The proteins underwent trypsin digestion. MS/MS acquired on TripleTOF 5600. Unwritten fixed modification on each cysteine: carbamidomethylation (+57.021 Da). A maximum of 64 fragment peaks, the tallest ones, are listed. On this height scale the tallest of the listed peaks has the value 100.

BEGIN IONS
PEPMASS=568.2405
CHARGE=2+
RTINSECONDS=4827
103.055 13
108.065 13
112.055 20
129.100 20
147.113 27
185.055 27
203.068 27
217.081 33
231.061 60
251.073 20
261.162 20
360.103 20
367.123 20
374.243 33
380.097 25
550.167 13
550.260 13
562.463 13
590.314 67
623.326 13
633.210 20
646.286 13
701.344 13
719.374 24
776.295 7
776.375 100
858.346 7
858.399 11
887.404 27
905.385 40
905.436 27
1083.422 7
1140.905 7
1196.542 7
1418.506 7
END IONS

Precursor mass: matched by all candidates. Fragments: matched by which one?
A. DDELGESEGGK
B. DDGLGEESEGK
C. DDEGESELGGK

The answer is C.

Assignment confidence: 99%
Marked peaks: 147.113 y1; 374.243 y4; 590.314 y6; 776.375 y8; 905.436 y9; 231.061 b2; 360.103 b3; 633.210 b6; 701.344 y7-H2O; 887.404 y9-H2O; 203.068 a2; 217.081 internal-ES